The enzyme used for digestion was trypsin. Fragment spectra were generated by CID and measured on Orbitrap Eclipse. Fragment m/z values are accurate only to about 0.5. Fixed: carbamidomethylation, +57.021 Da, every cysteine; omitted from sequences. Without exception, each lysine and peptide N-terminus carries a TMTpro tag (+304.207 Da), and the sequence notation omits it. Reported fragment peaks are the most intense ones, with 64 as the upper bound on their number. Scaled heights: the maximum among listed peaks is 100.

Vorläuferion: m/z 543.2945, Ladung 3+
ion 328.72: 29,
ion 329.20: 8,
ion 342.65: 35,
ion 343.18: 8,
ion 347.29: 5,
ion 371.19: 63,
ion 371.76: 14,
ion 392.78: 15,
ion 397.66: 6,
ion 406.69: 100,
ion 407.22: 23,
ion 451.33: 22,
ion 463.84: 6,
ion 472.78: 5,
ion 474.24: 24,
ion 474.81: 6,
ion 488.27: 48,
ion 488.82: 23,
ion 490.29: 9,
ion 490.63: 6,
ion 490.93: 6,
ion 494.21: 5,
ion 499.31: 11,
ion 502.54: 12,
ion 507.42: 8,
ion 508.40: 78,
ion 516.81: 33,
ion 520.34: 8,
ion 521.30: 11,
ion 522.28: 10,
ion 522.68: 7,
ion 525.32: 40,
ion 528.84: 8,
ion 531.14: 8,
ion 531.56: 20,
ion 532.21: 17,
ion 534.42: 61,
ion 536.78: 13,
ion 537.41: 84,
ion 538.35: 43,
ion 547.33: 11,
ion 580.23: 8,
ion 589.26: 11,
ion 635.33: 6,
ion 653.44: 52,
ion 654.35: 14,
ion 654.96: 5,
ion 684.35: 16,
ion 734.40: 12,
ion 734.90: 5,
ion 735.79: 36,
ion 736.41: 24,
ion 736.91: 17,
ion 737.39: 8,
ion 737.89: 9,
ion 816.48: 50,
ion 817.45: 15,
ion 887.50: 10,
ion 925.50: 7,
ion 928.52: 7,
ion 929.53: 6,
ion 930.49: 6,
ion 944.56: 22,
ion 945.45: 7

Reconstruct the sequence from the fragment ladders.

The precursor ion (m/z 543.2945, charge 3+) has a neutral mass of 1626.862 Da.

The y ions, taken from the C-terminus, build up from water plus a proton (19.018):
y1 451.33: +432.31 = K(+304.21)
y2 538.35: +87.02 = S
y3 653.44: +115.09 = D
y4 816.48: +163.04 = Y
y5 887.50: +71.02 = A
y6 944.56: +57.06 = G
MH+ minus the last y ion: 683.31 = a gap (residues unknown)

b-ion ladder, read starting at the N-terminus, from a single proton (1.007):
b2 490.29: +489.28 = tentatively A + N, or G + Q, after taking off the terminal +304.21, order unknown
b3 547.33: +57.04 = G
b4 684.35: +137.02 = H

Reading, N- to C-terminus: <489.28>GHGAYDSK (unresolved stretches are given as masses).

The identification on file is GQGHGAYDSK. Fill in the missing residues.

489.28 Da is (tmtpro)-GQ, whose residues add up to 489.287.
The whole peptide comes to 1626.861 Da, against 1626.862 measured.

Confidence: firm, 99%
Peak annotations:
b6++: 406.69
p-H2O+++: 537.41
b5++: 371.19
y3: 653.44
y4: 816.48
b7++: 488.27
y2: 538.35
b4++: 342.65
y1: 451.33
y6: 944.56
b4: 684.35
y4 iso1: 817.45
y3 iso1: 654.35
b8-H2O++: 536.78
b9++: 589.26
b3: 547.33
y5: 887.50
b2: 490.29
y2-H2O: 520.34
y6 iso1: 945.45
y6-H2O++: 463.84
y3-H2O: 635.33
y6++: 472.78